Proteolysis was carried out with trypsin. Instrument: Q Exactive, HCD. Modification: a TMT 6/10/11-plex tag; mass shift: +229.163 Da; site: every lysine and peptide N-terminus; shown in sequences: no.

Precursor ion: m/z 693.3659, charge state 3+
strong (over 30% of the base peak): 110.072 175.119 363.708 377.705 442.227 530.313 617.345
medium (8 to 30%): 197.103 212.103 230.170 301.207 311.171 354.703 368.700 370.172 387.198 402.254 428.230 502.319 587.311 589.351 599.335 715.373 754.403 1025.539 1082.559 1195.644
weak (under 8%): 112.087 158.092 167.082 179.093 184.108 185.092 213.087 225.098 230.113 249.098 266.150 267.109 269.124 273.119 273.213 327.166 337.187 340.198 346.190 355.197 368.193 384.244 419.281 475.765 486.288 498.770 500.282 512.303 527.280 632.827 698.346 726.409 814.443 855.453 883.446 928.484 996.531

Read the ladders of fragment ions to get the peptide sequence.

The 3+ precursor ion, m/z 693.3659, has neutral mass 2077.076 Da.

The y ions, taken from the C-terminus, build up from water plus a proton (19.018):
y1 175.119: +156.101 = R
y3 387.198: +212.079 = a gap that may be D + P (this step gives no order)
y4 500.282: +113.084 = L/I
y5 587.311: +87.029 = S
y6 715.373: +128.062 = Q
y7 814.443: +99.070 = V
y8 928.484: +114.041 = N
y9 1025.539: +97.055 = P
y10 1082.559: +57.020 = G
y11 1195.644: +113.085 = L/I
From: last y ion; to: whole peptide (MH+); difference: 882.44 = a stretch of undetermined residues

With a proton (1.007) as the starting point, the b ladder from the N-terminus reads:
b1 301.207: +300.200 = A with the terminal +229.16
b2 402.254: +101.047 = T
b3 530.313: +128.059 = Q
b4 617.345: +87.032 = S
b5 754.403: +137.058 = H
b6 883.446: +129.043 = E
b7 996.531: +113.085 = L/I

Putting the steps together: ATQSHELGPNVQSL(212.079 Da)R. This is not a full sequence. I and L are not distinguished.

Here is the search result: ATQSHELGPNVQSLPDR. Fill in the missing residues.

PD accounts for the 212.079 gap (calc. 212.080).
The whole peptide comes to 2077.076 Da, against 2077.076 measured.

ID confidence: 99%
Assigned peaks: y1 +R at 175.119; y3 +PD at 387.198; y4 +L at 500.282; y5 +S at 587.311; y6 +Q at 715.373; y7 +V at 814.443; y8 +N at 928.484; y9 +P at 1025.539; y10 +G at 1082.559; y11 +L at 1195.644; b1 +A at 301.207; b2 +T at 402.254; b3 +Q at 530.313; b4 +S at 617.345; b5 +H at 754.403; b5^2+ at 377.705; b6 +E at 883.446; b6^2+ at 442.227; b7 +L at 996.531; b7^2+ at 498.770; b8^2+ +G at 527.280; b10^2+ +PN at 632.827; y1-NH3 at 158.092; y2-NH3 at 273.119; y3-NH3 at 370.172; y6-NH3 at 698.346; b2-H2O at 384.244; b3-H2O at 512.303; b4-H2O at 599.335; b5-H2O^2+ at 368.700; a1 at 273.213; a3 at 502.319; a4 at 589.351; a5 at 726.409; a6 at 855.453; int. PN-CO at 184.108; int. PD-CO at 185.092; int. SH-CO at 197.103; int. PN at 212.103; int. PD at 213.087; int. SH at 225.098; int. TQ at 230.113; int. HE-H2O at 249.098; int. HE at 267.109; int. GPN at 269.124; int. PNV at 311.171; int. GPNV at 368.193; immonium H at 110.072; immonium R-NH3 at 112.087; cleaved tag at 230.170